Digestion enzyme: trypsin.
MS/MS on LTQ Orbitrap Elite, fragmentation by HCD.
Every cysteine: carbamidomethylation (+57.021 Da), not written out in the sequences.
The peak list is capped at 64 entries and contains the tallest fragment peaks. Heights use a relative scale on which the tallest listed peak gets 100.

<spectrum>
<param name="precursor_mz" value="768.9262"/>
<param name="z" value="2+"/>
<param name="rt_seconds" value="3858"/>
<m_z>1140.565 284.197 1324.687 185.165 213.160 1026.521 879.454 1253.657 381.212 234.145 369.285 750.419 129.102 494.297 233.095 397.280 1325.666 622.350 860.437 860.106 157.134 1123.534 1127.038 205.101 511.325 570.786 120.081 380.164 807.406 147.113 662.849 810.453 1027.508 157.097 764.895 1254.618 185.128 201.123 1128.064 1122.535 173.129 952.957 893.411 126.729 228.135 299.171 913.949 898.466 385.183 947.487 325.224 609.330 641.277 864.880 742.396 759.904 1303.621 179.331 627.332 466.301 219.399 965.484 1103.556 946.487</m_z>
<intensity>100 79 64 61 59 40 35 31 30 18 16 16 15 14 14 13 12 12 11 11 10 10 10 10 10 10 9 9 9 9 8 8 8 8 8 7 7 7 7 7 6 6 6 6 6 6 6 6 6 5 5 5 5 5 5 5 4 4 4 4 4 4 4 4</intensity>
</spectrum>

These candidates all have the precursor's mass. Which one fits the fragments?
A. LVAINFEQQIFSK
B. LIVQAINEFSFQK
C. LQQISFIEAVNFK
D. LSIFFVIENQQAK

Final answer: A, LVAINFEQQIFSK.

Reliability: 0.99
Annotation:
mz,ion
120.081,imm F
129.102,y1-H2O
147.113,y1
157.134,internal AI-CO
185.128,internal AI
185.165,a2
213.160,b2
228.135,internal IN
234.145,y2
284.197,b3
299.171,internal AIN
369.285,a4
381.212,y3
397.280,b4
494.297,y4
511.325,b5
570.786,y9++
622.350,y5
627.332,y10++
662.849,y11++
750.419,y6
879.454,y7
898.466,b8-NH3
1026.521,y8
1123.534,y9-NH3
1140.565,y9
1253.657,y10
1324.687,y11